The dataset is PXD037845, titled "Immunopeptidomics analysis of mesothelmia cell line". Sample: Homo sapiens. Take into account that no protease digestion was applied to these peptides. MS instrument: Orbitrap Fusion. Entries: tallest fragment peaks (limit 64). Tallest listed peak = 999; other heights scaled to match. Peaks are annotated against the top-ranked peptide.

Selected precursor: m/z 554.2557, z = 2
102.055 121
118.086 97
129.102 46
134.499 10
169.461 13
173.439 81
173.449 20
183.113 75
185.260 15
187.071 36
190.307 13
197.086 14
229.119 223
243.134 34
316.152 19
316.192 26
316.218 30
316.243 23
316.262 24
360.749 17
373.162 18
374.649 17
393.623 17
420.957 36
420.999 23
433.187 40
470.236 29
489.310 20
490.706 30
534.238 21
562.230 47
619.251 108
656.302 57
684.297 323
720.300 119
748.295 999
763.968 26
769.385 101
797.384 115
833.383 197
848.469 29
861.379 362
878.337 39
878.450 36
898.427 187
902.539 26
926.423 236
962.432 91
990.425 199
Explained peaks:
y1 +V	118.086
b3 +REM[Oxidation]	433.187
b4 +E	562.230
b5 +G	619.251
b6 +E	748.295
b6²⁺	374.649
b7 +L	861.379
b8 +E	990.425
y2-H2O	229.119
b6-CH4SO	684.297
b7-CH4SO	797.384
b8-CH4SO	926.423
a4	534.238
a6	720.300
a7	833.383
a8	962.432
internal EG	187.071
internal EL	243.134
imm(E)	102.055
Suggested sequence: REM[Oxidation]EGELEV (confident, 99%)
Bond coverage: 6 of 8; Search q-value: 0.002; Source protein: Centrosomal protein of 89 kDa (CEP89, Q96ST8); Position in protein: 712-720; Protein's organism: Homo sapiens; Order taken from the database: R1-M3